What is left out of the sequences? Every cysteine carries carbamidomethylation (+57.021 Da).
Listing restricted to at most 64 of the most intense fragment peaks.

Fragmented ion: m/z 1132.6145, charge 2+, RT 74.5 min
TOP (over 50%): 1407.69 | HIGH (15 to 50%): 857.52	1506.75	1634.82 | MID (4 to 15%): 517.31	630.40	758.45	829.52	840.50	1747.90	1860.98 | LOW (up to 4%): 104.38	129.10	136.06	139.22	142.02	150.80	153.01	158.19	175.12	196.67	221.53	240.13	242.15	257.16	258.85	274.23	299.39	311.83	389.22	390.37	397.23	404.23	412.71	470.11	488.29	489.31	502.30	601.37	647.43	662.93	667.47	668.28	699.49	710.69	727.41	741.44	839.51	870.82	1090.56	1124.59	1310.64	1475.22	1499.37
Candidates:
1. KQFLLQVPGYSENLELMVR	99%
Modified residues: none
Elemental formula: C103H166N26O29S
Theoretical neutral mass: 2263.2035 Da
Mass error: +4.8 ppm
Cleavages seen: 9 of 18
Neutral mass: 2263.214 Da
Stretches of unproven order: K1-Q2, G9-Y10, S11-V18
Ions assigned: {"y12": 1407.69, "b7": 857.52, "y13": 1506.75, "y14": 1634.82, "b6": 758.45, "y15": 1747.90, "b5": 630.40, "b4": 517.31, "a7": 829.52, "b7-17": 840.50, "y16": 1860.98, "y11": 1310.64, "int(QFLL)": 502.30, "y9": 1090.56, "b2": 257.16, "y1": 175.12, "int(QFL)": 389.22, "b7-18": 839.51, "b3": 404.23, "b2-17": 240.13, "int(LQ)": 242.15}

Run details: The sample was taken from Homo sapiens. The enzyme used for digestion was trypsin. For these spectra the fragmentation method was HCD.